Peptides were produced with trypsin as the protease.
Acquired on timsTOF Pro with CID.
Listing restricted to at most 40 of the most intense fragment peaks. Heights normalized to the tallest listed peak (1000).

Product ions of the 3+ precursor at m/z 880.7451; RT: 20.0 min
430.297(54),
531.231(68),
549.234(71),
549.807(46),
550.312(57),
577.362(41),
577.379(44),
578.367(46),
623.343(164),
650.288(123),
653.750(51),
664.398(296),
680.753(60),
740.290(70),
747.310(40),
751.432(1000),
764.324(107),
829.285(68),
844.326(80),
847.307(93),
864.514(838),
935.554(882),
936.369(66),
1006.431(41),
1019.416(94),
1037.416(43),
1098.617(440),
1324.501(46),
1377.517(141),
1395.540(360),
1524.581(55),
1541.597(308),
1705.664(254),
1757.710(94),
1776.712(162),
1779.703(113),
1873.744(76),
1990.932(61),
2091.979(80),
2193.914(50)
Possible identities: {"FQSWTNN[Deamidated]GTN[Deamidated]GDAFYAISSFVIAK": "likely", "FQSWTN[Deamidated]NGTN[Deamidated]GDAFYAISSFVIAK": "unlikely"}
Measured neutral mass: 2639.213 Da
Peaks accounted for, assuming the first: 430.297 (y4), 577.362 (y5), 664.398 (y6), 751.432 (y7), 864.514 (y8), 935.554 (y9), 1098.617 (y10), 549.807 (y10(2+)), 623.343 (y11(2+)), 1990.932 (y19), 2091.979 (y20), 549.234 (b4), 650.288 (b5), 764.324 (b6), 936.369 (b8), 1037.416 (b9), 1324.501 (b12), 1395.540 (b13), 1705.664 (b15), 1776.712 (b16), 531.231 (b4-H2O), 747.310 (b6-NH3), 1019.416 (b9-H2O), 1377.517 (b13-H2O), 1524.581 (b14-H2O), 2193.914 (b20-NH3), 550.312 (y10(2+) M+1)